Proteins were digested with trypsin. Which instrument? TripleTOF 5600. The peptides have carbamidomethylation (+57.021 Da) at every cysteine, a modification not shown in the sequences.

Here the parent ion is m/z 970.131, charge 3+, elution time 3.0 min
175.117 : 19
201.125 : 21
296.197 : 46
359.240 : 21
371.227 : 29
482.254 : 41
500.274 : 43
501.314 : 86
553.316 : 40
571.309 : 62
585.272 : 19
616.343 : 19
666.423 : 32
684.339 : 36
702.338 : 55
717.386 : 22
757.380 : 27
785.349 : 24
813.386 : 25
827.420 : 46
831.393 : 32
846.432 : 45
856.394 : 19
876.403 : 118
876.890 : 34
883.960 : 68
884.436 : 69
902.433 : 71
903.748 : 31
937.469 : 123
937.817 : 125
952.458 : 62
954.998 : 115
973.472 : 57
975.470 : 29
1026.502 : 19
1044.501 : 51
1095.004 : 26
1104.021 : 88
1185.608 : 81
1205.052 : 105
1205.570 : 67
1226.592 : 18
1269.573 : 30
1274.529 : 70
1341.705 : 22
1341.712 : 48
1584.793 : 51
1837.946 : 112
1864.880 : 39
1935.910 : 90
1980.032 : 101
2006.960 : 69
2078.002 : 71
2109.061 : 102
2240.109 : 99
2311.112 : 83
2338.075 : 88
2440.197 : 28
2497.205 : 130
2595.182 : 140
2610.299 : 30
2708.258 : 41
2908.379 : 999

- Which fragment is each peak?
  175.117 [y1] | 201.125 [b2] | 296.197 [b3-H2O] | 359.240 [y3] | 371.227 [b4] | 482.254 [b5-H2O] | 500.274 [b5] | 501.314 [y5] | 571.309 [b6] | 616.343 [y6] | 684.339 [b7-H2O] | 702.338 [b7] | 717.386 [y7] | 757.380 [y14++] | 813.386 [b8-H2O] | 827.420 [y16-H3PO4++] | 831.393 [b8] | 846.432 [y8] | 876.403 [y16++] | 883.960 [y17-H3PO4++] | 902.433 [b9] | 937.469 [parent-H3PO4+++] | 954.998 [y19-H3PO4++] | 973.472 [b10] | 975.470 [y9] | 1026.502 [b11-H2O] | 1044.501 [b11] | 1095.004 [y21-H2O++] | 1104.021 [y21++] | 1185.608 [y11] | 1205.052 [y23++] | 1226.592 [b13-H3PO4] | 1269.573 [y24++] | 1341.712 [y12] | 1584.793 [y15] | 1837.946 [y18-H3PO4] | 1864.880 [y17] | 1935.910 [y18] | 1980.032 [y20-H3PO4] | 2006.960 [y19] | 2078.002 [y20] | 2109.061 [y21-H3PO4] | 2240.109 [y22-H3PO4] | 2311.112 [y23-H3PO4] | 2338.075 [y22] | 2440.197 [y24-H3PO4] | 2497.205 [y25-H3PO4] | 2595.182 [y25] | 2610.299 [y26-H3PO4] | 2708.258 [y26] | 2908.379 [parent]

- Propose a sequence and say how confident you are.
  VTIGEAMEAAALS(+79.97)AGDRPLEETDAAAIR
Confidence in the match: 99%
Runners-up: none close

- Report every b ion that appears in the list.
  b2, b4, b5, b6, b7, b8, b9, b10 and b11.

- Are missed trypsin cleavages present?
  Zero missed sites.

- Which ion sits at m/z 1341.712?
  The signal at m/z 1341.712 corresponds to y12, namely the last 12 residues (RPLEETDAAAIR), charge 1+.

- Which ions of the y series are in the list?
  y1, y3, y5, y6, y7, y8, y9, y11, y12, y14, y15, y16, y17, y18, y19, y20, y21, y22, y23, y24, y25 and y26.